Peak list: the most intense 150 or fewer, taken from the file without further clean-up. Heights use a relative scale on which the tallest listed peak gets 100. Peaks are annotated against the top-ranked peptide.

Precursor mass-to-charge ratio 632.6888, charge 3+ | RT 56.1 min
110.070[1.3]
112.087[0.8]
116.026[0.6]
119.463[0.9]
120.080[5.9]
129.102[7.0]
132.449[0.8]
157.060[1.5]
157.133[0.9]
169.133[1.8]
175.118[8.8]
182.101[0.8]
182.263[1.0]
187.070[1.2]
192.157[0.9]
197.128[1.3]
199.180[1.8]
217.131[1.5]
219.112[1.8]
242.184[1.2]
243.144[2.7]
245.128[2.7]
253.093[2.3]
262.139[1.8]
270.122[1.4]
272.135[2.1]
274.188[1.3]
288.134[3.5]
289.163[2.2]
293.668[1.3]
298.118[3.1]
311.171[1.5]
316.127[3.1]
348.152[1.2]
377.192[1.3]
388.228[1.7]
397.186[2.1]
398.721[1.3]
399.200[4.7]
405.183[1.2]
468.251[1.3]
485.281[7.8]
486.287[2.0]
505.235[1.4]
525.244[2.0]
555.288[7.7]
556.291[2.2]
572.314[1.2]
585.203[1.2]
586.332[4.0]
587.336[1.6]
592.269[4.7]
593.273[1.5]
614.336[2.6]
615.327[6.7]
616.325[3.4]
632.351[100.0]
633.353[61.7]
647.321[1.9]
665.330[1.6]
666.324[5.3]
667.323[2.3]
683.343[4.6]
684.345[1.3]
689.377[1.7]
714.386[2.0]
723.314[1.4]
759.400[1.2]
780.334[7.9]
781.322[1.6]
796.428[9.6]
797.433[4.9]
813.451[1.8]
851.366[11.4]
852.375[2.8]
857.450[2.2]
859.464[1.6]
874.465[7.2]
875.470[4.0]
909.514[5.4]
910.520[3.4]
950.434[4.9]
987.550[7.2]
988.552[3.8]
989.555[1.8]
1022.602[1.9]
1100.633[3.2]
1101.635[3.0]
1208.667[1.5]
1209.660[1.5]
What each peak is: y7 at 796.428, b9-18^2 at 485.281, y5 at 555.288, b9 at 987.550, b8 at 874.465, y1-18 at 129.102, imm. F at 120.080, y8 at 909.514, y6-17 at 666.324, y7 isotope at 797.433, y3 at 399.200, y6 at 683.343, b8 isotope at 875.470, b9 isotope at 988.552, y8 isotope at 910.520, b10 at 1100.633, b10 isotope at 1101.635, y6-17 isotope at 667.323, b8-17 at 857.450, y5 isotope at 556.291, y9 at 1022.602, y2 at 262.139, b9 2nd isotope at 989.555, y6-18 at 665.330, y11 at 1208.667, y7^2 at 398.721, y6 isotope at 684.345, imm. H at 110.070, b2 at 242.184
Likeliest peptide: KIVAFEGELLLQGVHDK [confident, 99%]
Modifications: none
Theoretical neutral mass: 1895.0516 Da
Precursor mass error: -3.7 ppm
Share of listed intensity explained: 28%
Bond coverage: 9 of 16
Neutral mass: 1895.045 Da
Order taken from the database: K1-I2, V3-E6, G7-E8, G13-V14, D16-K17

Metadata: The sample was sourced from Arabidopsis thaliana. Sample conditions: material: seedlings; time: 1 week old; genotype: wild type; treatment: GFP-Trap pull-down; extract: GFP-Trap immunoprecipitate, on-bead digest. Protease: trypsin. Mass spectrometer Orbitrap Eclipse, fragmentation HCD.